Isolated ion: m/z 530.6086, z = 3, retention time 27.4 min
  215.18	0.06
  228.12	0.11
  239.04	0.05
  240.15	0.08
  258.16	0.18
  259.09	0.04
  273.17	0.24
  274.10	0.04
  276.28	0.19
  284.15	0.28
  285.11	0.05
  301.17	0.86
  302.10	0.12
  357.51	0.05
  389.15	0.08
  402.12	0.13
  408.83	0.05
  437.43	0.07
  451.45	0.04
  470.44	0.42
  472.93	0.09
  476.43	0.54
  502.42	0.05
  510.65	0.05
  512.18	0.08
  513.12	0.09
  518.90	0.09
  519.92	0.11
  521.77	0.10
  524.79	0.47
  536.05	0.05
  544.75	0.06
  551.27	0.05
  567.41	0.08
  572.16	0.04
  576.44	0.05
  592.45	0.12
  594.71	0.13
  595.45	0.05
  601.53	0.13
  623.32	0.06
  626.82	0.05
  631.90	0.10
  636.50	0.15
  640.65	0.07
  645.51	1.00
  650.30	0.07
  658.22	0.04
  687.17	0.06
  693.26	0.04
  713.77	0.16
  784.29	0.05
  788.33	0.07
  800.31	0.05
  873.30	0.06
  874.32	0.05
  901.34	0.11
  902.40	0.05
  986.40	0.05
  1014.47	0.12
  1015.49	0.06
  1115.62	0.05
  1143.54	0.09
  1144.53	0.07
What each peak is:
276.28	y2+ +EK
389.15	y3+ +L
502.42	y4+ +L
551.27	y10++
594.71	y11++ +S
645.51	y12++ +T
476.43	y13+++ +H
301.17	b2+ +YH
402.12	b3+ +T
544.75	b10++
601.53	b11++ +L
258.16	y2-H2O+
636.50	y12-H2O++
470.44	y13-H2O+++
592.45	b11-H2O++
273.17	a2+
524.79	parent-H2O+++
Likeliest peptide: YHTSGRPGMTLLEK
Posterior probability: 99%
Close rivals: n/a
Share of listed intensity explained: 58%
Backbone bonds with an ion: 7 of 13
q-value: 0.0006
Protein match: Bis(5'-nucleosyl)-tetraphosphatase, symmetrical (yqeK, P54456)
Protein positions: 108-121
Species: Bacillus subtilis

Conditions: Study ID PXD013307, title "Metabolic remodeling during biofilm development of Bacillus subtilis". The origin of the sample is Bacillus subtilis subsp. subtilis NCIB 3610 = ATCC 6051 = DSM 10. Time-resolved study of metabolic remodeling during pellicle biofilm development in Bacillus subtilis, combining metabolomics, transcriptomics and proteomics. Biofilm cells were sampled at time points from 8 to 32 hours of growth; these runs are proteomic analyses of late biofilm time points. The digest was prepared with trypsin. These are HCD spectra. Fragments were measured at unit resolution, so match them within 0.5 m/z.